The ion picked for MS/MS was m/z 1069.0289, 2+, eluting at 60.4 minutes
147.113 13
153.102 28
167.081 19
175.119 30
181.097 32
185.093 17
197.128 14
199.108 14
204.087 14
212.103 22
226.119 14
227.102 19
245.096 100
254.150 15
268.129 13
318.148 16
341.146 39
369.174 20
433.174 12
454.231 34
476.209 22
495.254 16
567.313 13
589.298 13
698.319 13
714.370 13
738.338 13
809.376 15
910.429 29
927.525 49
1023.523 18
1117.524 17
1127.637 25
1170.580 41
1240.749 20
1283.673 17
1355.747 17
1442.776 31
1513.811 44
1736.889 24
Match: GVPM[Oxidation]PNELIFITANEANYK (0.99)
Modifications: oxidation on M4; Error: -6.0 ppm; Bond coverage: 10 of 18; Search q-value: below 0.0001; Protein: Alpha-2-macroglobulin (A2M, A0ABI7YCN6); Protein positions: 365-383; Species: Felis catus; Precursor neutral mass: 2136.043 Da; Order taken from the database: G1-P3, P5-L8, N14-E15, A16-Y18
Annotated peaks: 1170.580 [y10] | 341.146 [int. PNE] | 454.231 [int. PNEL] | 910.429 [y8] | 1736.889 [y15] | 1023.523 [y9] | 1283.673 [y11] | 495.254 [y4] | 809.376 [y7] | 254.150 [b3] | 567.313 [int. PNELI] | 738.338 [y6] | 698.319 [int. PM[Oxidation]PNEL] | 147.113 [y1]
Likely interfering peptide: EPTPSIASDISLPIATQELR (2+), giving 175.119 [y1] | 227.102 [b2] | 927.525 [y8] | 1127.637 [y10] | 1355.747 [y12] | 1442.776 [y13]

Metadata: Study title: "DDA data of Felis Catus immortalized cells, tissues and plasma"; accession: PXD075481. Organism: Felis catus. Sample conditions: material: brain tissue; health: healthy. Peptides were produced with trypsin as the protease. MS2 spectra: HCD, acquired on Q Exactive HF.